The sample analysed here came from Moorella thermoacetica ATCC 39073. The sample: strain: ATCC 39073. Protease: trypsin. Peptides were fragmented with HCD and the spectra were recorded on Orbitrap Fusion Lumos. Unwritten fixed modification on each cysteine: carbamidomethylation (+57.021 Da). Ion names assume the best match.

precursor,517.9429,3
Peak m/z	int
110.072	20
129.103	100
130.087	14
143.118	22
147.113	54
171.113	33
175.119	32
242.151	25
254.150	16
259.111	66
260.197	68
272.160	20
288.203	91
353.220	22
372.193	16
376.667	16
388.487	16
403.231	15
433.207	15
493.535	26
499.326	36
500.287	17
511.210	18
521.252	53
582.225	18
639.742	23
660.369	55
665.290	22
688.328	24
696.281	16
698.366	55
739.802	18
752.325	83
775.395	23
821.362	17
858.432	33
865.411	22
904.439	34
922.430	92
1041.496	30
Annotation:
110.072,imm H
129.103,a2
175.119,y1
242.151,int GLA
521.252,y9 2+
660.369,y6
698.366,y13 2+
775.395,y7
904.439,y8
1041.496,y9
Top hit: GVGLAIHEDPTLSSR
Estimated probability: 0.90
Elemental formula: C66H110N20O23
Precursor error: +1.0 ppm
Explained intensity: 31%
Bonds covered: 6 of 14
Neutral mass: 1550.807 Da
Peptide ends: one end was not made by the enzyme
Order not fixed by the main ion series: G1-V2, G3-I6, P10-S14